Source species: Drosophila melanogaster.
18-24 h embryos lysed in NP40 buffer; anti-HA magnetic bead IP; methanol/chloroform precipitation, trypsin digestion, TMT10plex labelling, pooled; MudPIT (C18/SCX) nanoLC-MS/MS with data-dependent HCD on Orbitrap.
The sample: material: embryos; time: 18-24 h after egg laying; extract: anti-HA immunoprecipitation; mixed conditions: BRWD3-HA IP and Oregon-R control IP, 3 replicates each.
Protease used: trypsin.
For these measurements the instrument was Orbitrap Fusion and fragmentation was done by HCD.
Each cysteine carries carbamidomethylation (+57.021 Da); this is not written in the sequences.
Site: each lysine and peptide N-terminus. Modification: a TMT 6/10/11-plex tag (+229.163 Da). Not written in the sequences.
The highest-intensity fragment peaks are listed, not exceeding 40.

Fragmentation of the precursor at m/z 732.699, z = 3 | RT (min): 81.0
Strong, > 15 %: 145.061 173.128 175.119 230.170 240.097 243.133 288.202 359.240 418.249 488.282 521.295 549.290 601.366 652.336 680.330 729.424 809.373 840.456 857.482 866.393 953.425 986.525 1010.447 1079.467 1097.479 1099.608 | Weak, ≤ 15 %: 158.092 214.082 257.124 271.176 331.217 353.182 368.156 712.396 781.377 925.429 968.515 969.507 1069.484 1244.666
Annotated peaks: 175.119 (y1); 288.202 (y2); 359.240 (y3); 488.282 (y4); 601.366 (y5); 729.424 (y6); 857.482 (y7); 986.525 (y8); 1099.608 (y9); 331.217 (b1); 418.249 (b2); 549.290 (b3); 680.330 (b4); 809.373 (b5); 866.393 (b6); 953.425 (b7); 1010.447 (b8); 1097.479 (b9); 158.092 (y1-NH3); 271.176 (y2-NH3); 712.396 (y6-NH3); 840.456 (y7-NH3); 968.515 (y8-H2O); 969.507 (y8-NH3); 1079.467 (b9-H2O); 521.295 (a3); 652.336 (a4); 781.377 (a5); 925.429 (a7); 1069.484 (a9); 145.061 (internal GS); 243.133 (internal LE); 257.124 (internal QQ); 230.170 (tag ion)
Top hit: TSMMEGSGSLEQQLEALR
Confidence: almost certain
Share of listed intensity explained: 92% | Backbone bonds with an ion: 17 of 17 | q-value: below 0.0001 | Taxon: Drosophila melanogaster | Neutral mass: 2195.075 Da | Residues whose order the peaks leave open: none